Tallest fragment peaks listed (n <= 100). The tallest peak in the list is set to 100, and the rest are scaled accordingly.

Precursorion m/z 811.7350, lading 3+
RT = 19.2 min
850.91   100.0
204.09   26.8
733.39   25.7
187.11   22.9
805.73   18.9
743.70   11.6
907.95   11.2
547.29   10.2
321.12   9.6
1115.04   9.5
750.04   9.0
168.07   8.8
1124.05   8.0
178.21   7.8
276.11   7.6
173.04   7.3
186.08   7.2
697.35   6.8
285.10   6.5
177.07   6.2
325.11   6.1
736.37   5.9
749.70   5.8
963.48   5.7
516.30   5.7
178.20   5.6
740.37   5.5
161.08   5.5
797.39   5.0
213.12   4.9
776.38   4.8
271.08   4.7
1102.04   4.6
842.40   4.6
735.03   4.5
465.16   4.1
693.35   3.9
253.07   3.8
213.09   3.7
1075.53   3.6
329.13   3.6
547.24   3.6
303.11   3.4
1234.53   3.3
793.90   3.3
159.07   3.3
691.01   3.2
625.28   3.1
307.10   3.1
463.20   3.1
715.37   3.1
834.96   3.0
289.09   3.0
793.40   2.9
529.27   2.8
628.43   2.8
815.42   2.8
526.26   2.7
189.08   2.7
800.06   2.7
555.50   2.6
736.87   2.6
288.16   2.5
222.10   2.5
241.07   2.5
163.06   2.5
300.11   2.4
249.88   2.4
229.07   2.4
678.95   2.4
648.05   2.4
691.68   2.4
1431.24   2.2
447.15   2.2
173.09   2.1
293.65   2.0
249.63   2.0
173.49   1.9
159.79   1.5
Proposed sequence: TREGYANAPGQRAVNDPKYGTPA, probability 0.90
PTMs: none
Formula: C104H161N33O35
Calculated mass: 2432.1833 Da
Matched intensity: 43%
Bonds covered: 6 of 22
Species: Physcomitrium patens
Neutral mass: 2432.183 Da
Order not fixed by the main ion series: T1-V14, P17-K18, Y19-G20, P22-A23
Peak assignments: 187.11: y2; 288.16: y3; 733.39: y7; 736.37: b14 2+; 793.40: b15 2+; 850.91: b16 2+; 963.48: b18 2+; 1124.05: b21 2+; 715.37: y7-H2O; 842.40: b16-NH3 2+; 1115.04: b21-H2O 2+; 805.73: prec-H2O 3+; 547.29: internal-PKYGT; 793.90: b15 2+ isotope

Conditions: The analysed material came from Physcomitrium patens. Recorded for this sample: material: gametophore; extract: endogenous peptides. No protease step here; the peptides were measured undigested. Acquisition: HCD on Q Exactive HF.